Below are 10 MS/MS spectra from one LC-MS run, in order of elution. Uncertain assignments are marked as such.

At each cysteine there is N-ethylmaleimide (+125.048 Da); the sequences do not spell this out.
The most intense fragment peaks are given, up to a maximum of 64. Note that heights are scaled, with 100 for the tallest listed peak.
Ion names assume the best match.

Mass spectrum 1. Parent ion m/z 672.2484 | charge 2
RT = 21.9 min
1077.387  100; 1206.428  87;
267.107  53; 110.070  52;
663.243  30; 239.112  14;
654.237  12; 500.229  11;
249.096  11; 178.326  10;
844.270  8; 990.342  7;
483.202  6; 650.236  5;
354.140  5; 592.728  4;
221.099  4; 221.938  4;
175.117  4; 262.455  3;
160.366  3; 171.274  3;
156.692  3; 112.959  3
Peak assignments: none
Ranked matches: no peptide assigned

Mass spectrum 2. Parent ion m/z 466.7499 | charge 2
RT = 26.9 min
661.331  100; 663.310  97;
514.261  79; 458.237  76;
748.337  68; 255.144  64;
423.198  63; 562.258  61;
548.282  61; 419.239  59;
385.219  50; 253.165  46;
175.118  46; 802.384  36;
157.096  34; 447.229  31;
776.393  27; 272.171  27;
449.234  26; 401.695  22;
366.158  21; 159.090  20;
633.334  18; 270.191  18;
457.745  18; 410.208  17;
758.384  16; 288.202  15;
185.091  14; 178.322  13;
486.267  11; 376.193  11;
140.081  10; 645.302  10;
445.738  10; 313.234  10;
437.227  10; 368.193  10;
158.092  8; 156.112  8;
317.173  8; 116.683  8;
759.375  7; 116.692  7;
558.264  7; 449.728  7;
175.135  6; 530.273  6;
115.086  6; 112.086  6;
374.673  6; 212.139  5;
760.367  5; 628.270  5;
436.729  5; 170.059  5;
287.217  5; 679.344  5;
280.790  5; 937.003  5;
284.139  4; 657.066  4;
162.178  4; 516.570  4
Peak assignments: 175.118 y1; 272.171 y2; 419.239 y3; 548.282 y4; 663.310 y5; 410.208 y6^2; 270.191 b2; 385.219 b3; 514.261 b4; 661.331 b5; 758.384 b6; 158.092 y1-NH3; 255.144 y2-NH3; 530.273 y4-H2O; 645.302 y5-H2O; 802.384 y6-NH3; 401.695 y6-NH3^2; 253.165 b2-NH3; 368.193 b3-NH3; 486.267 a4; 633.334 a5; 457.745 prec-H2O^2; 458.237 prec-NH3^2; 112.086 immonium R-NH3
Ranked matches:
1. LRDEFPR	0.90
Calculated monoisotopic mass: 931.4876 Da
Likely also present: SPWDASNR, charge 2, m/z 466.71; its peaks: 185.091 b2; 376.193 y3; 447.229 y4; 562.258 y5; 748.337 y6

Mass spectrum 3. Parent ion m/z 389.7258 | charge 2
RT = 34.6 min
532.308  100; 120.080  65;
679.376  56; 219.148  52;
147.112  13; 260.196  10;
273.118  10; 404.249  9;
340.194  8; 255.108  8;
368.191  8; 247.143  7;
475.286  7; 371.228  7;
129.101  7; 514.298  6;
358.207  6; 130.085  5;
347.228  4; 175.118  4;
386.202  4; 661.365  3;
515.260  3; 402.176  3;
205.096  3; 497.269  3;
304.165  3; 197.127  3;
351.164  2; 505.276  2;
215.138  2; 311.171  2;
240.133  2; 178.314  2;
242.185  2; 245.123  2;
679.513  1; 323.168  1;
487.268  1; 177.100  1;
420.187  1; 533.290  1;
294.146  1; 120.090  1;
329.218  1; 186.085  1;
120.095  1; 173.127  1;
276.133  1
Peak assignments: 147.112 y1; 260.196 y2; 347.228 y3; 404.249 y4; 475.286 y5; 532.308 y6; 679.376 y7; 340.194 y7^2; 247.143 b2; 304.165 b3; 129.101 y1-H2O; 130.085 y1-NH3; 242.185 y2-H2O; 329.218 y3-H2O; 514.298 y6-H2O; 661.365 y7-H2O; 219.148 a2; 177.100 int(FG-CO); 186.085 int(GAG); 205.096 int(FG); 273.118 int(GAGS); 276.133 int(FGA); 120.080 immonium F
Ranked matches:
1. VFGAGSIK	0.98
Calculated monoisotopic mass: 777.4385 Da; Protein match: Putative ATP-binding cassette ABC transporter (FGENESH: predicted gene_6.318, A0A0K3CG85)

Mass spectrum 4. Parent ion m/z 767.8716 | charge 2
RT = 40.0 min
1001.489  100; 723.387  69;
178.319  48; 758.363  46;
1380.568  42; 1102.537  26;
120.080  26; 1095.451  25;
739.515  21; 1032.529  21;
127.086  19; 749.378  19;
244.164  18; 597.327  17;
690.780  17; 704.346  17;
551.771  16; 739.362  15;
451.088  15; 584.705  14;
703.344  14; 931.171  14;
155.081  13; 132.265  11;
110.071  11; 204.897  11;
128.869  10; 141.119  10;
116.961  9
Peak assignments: 244.164 y2; 1001.489 y11; 1102.537 y12; 551.771 y12^2; 739.362 y15^2; 120.080 immonium F
Ranked matches:
1. GVFETPAEGSTGSAPK	0.90
Calculated monoisotopic mass: 1533.7311 Da; Protein match: BY PROTMAP: gi|472587304|gb|EMS24803.1| G-patch and DUF1604 domain containing protein [Rhodosporidium toruloides NP11] gi|647401231|emb|CDR47326.1| RHTO0S14e02190g1_1 [Rhodosporidium toruloides] (FGENESH: predicted gene_2.591, A0A0K3CED7)

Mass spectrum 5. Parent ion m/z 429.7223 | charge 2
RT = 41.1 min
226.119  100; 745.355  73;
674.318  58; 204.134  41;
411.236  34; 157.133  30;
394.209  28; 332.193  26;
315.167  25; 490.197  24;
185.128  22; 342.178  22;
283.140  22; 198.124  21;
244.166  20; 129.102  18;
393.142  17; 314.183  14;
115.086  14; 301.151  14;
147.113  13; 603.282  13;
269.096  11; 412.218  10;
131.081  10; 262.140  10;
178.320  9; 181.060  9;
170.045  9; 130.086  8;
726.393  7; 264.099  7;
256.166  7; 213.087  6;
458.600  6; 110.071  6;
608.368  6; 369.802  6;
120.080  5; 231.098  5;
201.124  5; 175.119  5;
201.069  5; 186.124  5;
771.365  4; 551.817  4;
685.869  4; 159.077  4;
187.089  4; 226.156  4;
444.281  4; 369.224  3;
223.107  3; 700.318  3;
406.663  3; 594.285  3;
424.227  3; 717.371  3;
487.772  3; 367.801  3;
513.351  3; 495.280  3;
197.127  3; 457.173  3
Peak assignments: 147.113 y1; 262.140 y2; 490.197 y3; 603.282 y4; 674.318 y5; 745.355 y6; 185.128 b2; 256.166 b3; 129.102 y1-H2O; 130.086 y1-NH3; 157.133 a2; 457.173 int(LCD)
Ranked matches:
1. IAALCDK	0.90
Calculated monoisotopic mass: 857.4317 Da

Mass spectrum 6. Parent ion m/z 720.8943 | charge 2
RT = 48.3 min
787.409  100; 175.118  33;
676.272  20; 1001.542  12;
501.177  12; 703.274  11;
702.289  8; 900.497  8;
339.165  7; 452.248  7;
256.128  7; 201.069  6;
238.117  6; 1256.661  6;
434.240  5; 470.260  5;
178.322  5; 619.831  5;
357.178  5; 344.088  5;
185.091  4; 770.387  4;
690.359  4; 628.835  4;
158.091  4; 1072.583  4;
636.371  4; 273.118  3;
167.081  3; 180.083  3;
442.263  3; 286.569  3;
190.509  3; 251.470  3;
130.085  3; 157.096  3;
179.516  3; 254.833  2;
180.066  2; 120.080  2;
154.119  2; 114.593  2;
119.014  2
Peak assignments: 175.118 y1; 690.359 y6; 787.409 y7; 900.497 y8; 1001.542 y9; 1072.583 y10; 1256.661 y12; 628.835 y12^2; 158.091 y1-NH3; 770.387 y7-NH3; 619.831 y12-H2O^2; 636.371 b7-H2O; 157.096 int(PS-CO); 167.081 int(PS-H2O); 185.091 int(PS); 238.117 int(APS-H2O); 256.128 int(APS); 357.178 int(PSAT); 470.260 int(PSATL)
Ranked matches:
1. LAPSATLPPPSYAR	0.99
Calculated monoisotopic mass: 1439.7773 Da; Protein match: Protein kinase-like domain-containing protein (FGENESH: predicted gene_13.101, A0A0K3CPN3)

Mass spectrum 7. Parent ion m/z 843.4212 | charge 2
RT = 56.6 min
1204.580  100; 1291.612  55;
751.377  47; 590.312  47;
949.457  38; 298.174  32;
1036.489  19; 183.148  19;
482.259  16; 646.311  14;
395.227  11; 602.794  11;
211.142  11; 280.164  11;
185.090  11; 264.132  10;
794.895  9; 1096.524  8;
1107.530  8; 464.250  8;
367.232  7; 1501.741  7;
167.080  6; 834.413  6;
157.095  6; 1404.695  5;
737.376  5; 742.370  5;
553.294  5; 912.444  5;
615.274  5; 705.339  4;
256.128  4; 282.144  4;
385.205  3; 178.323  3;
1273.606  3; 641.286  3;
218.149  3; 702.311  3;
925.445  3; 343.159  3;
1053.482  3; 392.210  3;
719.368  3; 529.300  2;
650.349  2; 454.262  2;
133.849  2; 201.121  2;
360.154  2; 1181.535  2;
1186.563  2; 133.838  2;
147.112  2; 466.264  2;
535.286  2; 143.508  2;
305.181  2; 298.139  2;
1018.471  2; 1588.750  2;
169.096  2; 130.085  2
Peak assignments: none
Ranked matches: no peptide assigned

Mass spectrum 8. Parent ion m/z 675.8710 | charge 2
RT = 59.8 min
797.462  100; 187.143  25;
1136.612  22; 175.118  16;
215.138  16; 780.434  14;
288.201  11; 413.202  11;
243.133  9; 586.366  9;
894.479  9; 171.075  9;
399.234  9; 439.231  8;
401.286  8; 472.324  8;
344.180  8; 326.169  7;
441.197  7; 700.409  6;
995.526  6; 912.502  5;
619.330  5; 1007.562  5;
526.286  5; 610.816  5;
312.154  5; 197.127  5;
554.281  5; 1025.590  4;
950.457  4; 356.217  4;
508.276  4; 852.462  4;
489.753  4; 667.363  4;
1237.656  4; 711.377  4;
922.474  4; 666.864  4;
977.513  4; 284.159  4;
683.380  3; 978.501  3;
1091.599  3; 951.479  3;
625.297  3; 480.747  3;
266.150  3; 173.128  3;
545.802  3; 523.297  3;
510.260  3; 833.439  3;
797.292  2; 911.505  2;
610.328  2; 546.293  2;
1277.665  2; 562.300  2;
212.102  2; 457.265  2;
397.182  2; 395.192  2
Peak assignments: none
Ranked matches: not identified

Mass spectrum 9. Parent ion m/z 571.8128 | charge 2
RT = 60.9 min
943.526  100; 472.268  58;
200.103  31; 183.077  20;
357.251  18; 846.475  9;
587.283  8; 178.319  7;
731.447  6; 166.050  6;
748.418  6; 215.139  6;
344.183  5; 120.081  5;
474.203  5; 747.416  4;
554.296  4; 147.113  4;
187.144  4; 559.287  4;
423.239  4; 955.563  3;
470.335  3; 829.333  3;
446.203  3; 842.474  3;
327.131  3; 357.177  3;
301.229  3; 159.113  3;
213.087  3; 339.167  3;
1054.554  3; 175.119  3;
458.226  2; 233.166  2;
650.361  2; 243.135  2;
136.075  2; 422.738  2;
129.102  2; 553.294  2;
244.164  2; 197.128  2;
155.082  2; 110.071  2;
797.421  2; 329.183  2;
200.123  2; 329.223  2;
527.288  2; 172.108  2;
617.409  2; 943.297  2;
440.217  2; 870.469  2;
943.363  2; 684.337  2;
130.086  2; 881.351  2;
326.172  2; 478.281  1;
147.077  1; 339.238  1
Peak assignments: 147.113 y1; 357.251 y3; 470.335 y4; 617.409 y5; 731.447 y6; 846.475 y7; 943.526 y8; 472.268 y8^2; 200.103 b2; 129.102 y1-H2O; 130.086 y1-NH3; 339.238 y3-H2O; 1054.554 y9-NH3; 527.288 y9-H2O^2; 183.077 b2-NH3; 172.108 a2; 213.087 int(PD); 327.131 int(PDN); 474.203 int(PDNF); 587.283 int(PDNFL); 684.337 int(PDNFLP); 120.081 immonium F
Ranked matches:
1. AQPDNFLPLK	0.99
Calculated monoisotopic mass: 1141.6132 Da

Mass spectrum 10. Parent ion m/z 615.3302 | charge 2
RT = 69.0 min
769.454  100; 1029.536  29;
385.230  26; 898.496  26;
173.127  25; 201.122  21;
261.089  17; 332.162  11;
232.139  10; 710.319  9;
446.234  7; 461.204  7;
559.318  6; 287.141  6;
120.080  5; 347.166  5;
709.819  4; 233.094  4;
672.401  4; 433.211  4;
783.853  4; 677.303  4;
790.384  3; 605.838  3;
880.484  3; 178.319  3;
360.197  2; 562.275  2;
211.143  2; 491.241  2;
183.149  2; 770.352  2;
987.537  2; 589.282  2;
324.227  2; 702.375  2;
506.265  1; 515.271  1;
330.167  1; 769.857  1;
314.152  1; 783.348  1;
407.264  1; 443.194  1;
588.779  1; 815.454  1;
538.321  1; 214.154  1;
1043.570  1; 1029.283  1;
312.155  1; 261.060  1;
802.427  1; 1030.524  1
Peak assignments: none
Ranked matches: not identified

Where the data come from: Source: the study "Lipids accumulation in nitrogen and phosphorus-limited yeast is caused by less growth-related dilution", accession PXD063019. The study's record names Yarrowia lipolytica and Rhodotorula toruloides. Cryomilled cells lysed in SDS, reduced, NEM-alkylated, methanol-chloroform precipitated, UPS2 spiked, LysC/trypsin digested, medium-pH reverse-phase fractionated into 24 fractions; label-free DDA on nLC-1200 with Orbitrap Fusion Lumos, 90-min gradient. Recorded for this sample: strain: IFO0880; material: cells; method: label-free data-dependent acquisition, Orbitrap Fusion Lumos. Digest: trypsin. Fragmentation mode: HCD.